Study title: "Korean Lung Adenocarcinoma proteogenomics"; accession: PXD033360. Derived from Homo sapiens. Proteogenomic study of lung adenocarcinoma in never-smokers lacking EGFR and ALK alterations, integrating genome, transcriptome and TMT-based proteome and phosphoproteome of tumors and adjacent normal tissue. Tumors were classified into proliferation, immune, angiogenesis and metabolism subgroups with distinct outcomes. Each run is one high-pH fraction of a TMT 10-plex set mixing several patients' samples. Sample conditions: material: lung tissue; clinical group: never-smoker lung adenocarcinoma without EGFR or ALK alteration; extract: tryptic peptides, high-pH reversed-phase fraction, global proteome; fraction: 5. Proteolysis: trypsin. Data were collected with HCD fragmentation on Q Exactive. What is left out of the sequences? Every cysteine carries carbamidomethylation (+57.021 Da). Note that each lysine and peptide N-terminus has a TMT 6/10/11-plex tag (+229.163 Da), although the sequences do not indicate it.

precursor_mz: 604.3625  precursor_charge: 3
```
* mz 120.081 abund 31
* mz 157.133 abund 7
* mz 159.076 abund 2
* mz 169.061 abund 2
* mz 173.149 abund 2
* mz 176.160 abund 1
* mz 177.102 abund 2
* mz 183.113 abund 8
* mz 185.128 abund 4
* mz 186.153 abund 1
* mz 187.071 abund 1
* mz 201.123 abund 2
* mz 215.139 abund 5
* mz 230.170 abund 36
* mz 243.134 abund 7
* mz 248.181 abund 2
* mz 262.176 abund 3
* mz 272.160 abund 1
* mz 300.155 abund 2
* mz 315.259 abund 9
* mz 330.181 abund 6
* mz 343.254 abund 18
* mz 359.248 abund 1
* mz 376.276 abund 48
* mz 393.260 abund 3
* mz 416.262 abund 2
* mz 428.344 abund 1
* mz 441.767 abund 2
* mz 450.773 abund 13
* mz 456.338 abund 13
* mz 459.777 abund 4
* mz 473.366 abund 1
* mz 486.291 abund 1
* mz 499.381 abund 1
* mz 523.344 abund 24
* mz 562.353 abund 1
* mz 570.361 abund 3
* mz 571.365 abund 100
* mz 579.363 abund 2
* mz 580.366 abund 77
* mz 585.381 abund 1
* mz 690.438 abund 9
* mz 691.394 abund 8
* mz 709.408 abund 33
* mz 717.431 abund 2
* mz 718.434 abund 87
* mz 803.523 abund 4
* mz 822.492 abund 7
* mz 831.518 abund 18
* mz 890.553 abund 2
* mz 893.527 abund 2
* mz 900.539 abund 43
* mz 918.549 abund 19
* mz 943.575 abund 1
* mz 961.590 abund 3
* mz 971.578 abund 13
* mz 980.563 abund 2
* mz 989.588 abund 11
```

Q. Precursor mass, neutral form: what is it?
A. 1810.066 Da = 3 × (m/z − 1.00728).

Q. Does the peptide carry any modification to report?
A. Modifications to report: none.

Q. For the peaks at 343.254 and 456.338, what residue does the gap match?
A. The interval measures 113.084 and matches leucine or isoleucine (L/I), residue mass 113.084.

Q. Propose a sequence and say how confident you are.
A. IIDFLSALEGFK, confident, 99%

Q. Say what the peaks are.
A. 120.081 immonium F; 157.133 internal AL-CO; 159.076 internal SA; 169.061 internal EG-H2O; 183.113 internal LS-H2O; 185.128 internal AL; 187.071 internal EG; 201.123 internal LS; 215.139 internal LE-CO; 230.170 whole tag; 243.134 internal LE; 262.176 y(2)++; 272.160 internal LSA; 300.155 internal LEG; 315.259 a(1)+; 343.254 b(1)+; 359.248 y(1)-NH3+; 376.276 y(1)+; 428.344 a(2)+; 456.338 b(2)+; 523.344 y(2)+; 562.353 y(3)-H2O+; 571.365 b(3)+; 580.366 y(3)+; 690.438 a(4)+; 691.394 y(4)-H2O+; 709.408 y(4)+; 718.434 b(4)+; 803.523 a(5)+; 822.492 y(5)+; 831.518 b(5)+; 890.553 a(6)+; 893.527 y(6)+; 900.539 b(6)-H2O+; 918.549 b(6)+; 961.590 a(7)+; 971.578 b(7)-H2O+; 980.563 y(7)+; 989.588 b(7)+

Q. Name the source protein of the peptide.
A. DNA mismatch repair protein Msh6 (MSH6, P52701), residues 855 to 866.

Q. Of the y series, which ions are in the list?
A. y1, y2, y3, y4, y5, y6 and y7.

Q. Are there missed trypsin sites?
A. There are none.

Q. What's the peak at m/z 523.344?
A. Assignment for m/z 523.344: y(2)+, i.e. the last 2 residues (FK), charge 1+.